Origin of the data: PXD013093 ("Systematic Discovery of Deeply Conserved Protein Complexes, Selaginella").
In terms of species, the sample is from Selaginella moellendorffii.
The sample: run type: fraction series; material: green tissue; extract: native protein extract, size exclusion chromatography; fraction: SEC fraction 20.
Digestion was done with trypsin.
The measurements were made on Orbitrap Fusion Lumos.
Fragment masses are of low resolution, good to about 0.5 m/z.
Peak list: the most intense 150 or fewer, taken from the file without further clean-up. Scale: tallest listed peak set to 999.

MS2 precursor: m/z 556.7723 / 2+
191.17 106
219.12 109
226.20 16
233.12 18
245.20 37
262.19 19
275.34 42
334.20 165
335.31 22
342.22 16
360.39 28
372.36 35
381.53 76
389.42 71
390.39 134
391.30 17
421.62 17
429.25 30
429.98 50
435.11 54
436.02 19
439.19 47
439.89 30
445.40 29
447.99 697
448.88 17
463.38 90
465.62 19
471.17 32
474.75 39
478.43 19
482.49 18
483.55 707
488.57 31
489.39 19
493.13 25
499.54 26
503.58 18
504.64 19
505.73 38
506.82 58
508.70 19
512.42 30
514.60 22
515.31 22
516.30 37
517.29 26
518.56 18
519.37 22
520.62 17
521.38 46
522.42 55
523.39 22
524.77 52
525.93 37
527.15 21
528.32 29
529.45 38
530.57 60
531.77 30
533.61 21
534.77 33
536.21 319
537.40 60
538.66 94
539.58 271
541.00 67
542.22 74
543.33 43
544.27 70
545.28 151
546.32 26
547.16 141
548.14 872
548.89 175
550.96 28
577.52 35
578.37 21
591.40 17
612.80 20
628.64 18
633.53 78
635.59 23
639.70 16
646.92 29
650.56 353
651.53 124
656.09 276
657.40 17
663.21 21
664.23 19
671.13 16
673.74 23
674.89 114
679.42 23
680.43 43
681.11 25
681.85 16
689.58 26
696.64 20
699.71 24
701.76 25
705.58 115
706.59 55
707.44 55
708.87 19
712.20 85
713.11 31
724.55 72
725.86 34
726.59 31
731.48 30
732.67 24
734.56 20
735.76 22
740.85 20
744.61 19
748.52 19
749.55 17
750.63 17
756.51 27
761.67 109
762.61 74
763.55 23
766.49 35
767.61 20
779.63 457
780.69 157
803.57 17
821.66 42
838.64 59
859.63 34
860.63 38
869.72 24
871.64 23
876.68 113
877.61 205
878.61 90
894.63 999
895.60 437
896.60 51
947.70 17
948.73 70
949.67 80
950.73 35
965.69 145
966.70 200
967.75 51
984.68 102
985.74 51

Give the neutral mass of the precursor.
The expression (m/z − 1.00728) × 2 evaluates to 1111.530 Da.

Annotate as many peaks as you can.
275.34 = y2 +KK; 389.42 = y3 +N; 536.21 = y4 +F; 650.56 = y5 +N; 779.63 = y6 +E; 390.39 = y6++; 894.63 = y7 +D; 447.99 = y7++; 965.69 = y8 +A; 483.55 = y8++; 219.12 = b2 +FA; 334.20 = b3 +D; 463.38 = b4 +E; 577.52 = b5 +N; 724.55 = b6 +F; 838.64 = b7 +N; 966.70 = b8 +K; 876.68 = y7-H2O; 877.61 = y7-NH3; 445.40 = b4-H2O; 707.44 = b6-NH3; 949.67 = b8-NH3; 191.17 = a2; 548.14 = prec-H2O++; 537.40 = y4 iso1; 651.53 = y5 iso1; 780.69 = y6 iso1; 878.61 = y7-NH3 iso1; 895.60 = y7 iso1; 950.73 = b8-NH3 iso1; 967.75 = b8 iso1

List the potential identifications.
FADENFNKK
ID confidence: near certain, 99%